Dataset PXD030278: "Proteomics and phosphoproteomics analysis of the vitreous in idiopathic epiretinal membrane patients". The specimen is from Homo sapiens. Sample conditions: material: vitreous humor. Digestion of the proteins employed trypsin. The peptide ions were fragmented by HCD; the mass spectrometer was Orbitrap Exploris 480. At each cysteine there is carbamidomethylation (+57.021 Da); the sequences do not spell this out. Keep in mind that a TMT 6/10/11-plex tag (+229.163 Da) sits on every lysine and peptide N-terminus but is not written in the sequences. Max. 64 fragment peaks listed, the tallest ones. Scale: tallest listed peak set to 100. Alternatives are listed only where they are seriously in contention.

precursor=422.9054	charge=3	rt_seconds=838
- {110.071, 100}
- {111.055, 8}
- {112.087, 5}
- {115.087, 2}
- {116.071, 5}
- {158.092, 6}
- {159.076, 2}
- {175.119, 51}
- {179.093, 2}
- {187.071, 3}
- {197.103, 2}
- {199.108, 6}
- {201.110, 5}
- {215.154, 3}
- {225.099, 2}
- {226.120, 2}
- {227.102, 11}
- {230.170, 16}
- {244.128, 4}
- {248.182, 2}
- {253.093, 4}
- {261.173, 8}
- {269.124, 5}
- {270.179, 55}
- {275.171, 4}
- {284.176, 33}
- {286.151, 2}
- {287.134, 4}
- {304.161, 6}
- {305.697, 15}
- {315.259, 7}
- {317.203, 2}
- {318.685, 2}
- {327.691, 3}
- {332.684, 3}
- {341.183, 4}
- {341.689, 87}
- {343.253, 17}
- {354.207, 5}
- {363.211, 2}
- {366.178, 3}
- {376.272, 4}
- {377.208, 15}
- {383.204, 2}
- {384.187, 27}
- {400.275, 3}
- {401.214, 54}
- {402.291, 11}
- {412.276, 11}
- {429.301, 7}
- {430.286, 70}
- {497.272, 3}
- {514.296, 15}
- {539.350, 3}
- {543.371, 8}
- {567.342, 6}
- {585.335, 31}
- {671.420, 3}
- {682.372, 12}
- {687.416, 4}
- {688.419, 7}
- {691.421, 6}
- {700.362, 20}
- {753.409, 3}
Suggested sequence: LSHDALPER - 99%
Mods: only the fixed ones
Elemental formula: C52[13C]4H92N15[15N]O17
Calculated mass: 1265.6931 Da
Share of listed intensity explained: 79%
Bond coverage: 8 of 8
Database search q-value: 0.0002
Protein's organism: Homo sapiens
Observed mass: 1265.694 Da
Fragment matches: 110.071 [imm. H], 112.087 [imm. R-NH3], 158.092 [y1-NH3], 159.076 [internal-DA-CO], 175.119 [y1], 187.071 [internal-DA], 197.103 [internal-SH-CO], 199.108 [internal-PE-CO], 201.110 [y3++], 225.099 [internal-SH], 227.102 [internal-PE], 230.170 [intact tag], 253.093 [internal-HD], 275.171 [b3-H2O++], 284.176 [b3++], 286.151 [y2-H2O], 287.134 [y2-NH3], 304.161 [y2], 315.259 [a1], 332.684 [b4-H2O++], 341.689 [b4++], 343.253 [b1], 377.208 [b5++], 383.204 [y3-H2O], 384.187 [y3-NH3], 401.214 [y3], 402.291 [a2], 412.276 [b2-H2O], 430.286 [b2], 497.272 [y4-NH3], 514.296 [y4], 539.350 [a3], 567.342 [b3], 585.335 [y5], 682.372 [b4], 700.362 [y6], 753.409 [b5]